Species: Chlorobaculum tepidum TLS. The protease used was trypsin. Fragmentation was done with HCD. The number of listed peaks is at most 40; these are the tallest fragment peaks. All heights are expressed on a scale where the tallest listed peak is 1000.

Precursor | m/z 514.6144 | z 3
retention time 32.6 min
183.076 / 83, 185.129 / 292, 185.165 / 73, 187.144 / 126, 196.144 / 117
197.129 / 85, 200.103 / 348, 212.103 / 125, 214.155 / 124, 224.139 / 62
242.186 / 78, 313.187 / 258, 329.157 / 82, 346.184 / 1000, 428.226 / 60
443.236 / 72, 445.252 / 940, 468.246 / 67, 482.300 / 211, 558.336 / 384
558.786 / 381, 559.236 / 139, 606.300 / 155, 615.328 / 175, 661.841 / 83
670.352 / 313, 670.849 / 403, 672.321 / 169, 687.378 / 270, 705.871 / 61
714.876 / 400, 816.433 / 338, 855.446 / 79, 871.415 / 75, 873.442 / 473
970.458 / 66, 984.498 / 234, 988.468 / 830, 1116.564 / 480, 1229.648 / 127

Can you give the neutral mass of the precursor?
Neutral mass = 3 × (m/z − 1.00728) = 1540.821 Da.

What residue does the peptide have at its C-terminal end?
Arginine, R.

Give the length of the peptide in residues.
14 residues long.

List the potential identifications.
IAQIKDGEELVGNR
Estimated confidence: 99%
Lower-ranked matches: none

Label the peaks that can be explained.
346.184 y3; 445.252 y4; 558.336 y5; 687.378 y6; 873.442 y8; 988.468 y9; 1116.564 y10; 558.786 y10++; 1229.648 y11; 615.328 y11++; 714.876 y13++; 185.129 b2; 313.187 b3; 984.498 b9; 329.157 y3-NH3; 670.352 y6-NH3; 970.458 y9-H2O; 670.849 y12-NH3++; 705.871 y13-H2O++; 200.103 int(AQ); 242.186 int(IK)

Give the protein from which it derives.
Protein RecA (recA, O52393), residues 241 to 254.

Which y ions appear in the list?
y3, y4, y5, y6, y8, y9, y10, y11 and y13.